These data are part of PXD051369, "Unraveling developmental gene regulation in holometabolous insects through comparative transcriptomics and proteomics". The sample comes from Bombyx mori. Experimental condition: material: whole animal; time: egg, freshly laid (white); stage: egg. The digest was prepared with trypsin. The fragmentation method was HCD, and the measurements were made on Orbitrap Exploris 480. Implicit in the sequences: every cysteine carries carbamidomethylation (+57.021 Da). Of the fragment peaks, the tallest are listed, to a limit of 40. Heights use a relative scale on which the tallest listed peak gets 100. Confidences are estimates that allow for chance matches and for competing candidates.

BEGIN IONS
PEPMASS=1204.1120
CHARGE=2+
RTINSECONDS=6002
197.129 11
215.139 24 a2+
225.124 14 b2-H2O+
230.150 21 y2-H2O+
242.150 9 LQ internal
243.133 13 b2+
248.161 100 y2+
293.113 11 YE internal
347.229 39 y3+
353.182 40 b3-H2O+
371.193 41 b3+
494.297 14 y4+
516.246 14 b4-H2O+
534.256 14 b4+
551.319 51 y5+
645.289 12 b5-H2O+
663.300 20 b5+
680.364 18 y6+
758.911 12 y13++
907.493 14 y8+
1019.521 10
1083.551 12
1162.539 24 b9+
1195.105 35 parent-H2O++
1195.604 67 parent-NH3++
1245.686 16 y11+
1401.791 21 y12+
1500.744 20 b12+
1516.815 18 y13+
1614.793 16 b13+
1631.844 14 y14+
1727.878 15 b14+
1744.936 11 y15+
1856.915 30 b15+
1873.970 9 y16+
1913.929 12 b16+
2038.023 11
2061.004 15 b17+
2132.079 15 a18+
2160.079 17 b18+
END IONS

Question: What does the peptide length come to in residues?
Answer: Its length is 20 residues.

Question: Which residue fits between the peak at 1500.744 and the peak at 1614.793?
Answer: With a residue mass of 114.043, asparagine (N) matches the gap of 114.049.

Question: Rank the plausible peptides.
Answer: ELQYEIDDRPQINLEGFVTK, 99%

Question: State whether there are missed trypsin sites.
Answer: None were missed.